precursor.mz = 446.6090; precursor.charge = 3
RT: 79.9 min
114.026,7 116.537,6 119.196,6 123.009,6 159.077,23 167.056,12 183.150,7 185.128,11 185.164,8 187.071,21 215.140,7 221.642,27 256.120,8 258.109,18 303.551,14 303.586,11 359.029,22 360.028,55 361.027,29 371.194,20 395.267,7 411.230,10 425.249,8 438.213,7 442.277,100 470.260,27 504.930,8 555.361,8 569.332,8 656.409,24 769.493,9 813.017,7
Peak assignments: {"159.077": "a(2)", "185.128": "int(AL)", "187.071": "b(2)", "215.140": "int(IT)", "221.642": "y(4)(2+)", "258.109": "b(3)", "371.194": "b(4)", "425.249": "y(4)-NH3", "442.277": "y(4)", "470.260": "b(5)", "555.361": "y(5)", "569.332": "b(6)", "656.409": "y(6)", "769.493": "y(7)"}
Candidates: {"DAALVVITLPIGR": "99%"}
PTMs: none
Molecular formula: C61H108N16O17
Calculated monoisotopic mass: 1336.8078 Da
Error: -2.0 ppm
Intensity explained: 58%
Bonds covered: 8 of 12

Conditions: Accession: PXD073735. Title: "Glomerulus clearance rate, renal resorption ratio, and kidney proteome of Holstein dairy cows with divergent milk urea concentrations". Biological source: Bos taurus. The sample: strain: German Holstein; material: kidney cortex and medulla; medium: total mixed ration, 15% crude protein. The digesting enzyme was trypsin. Data were collected on Q Exactive HF.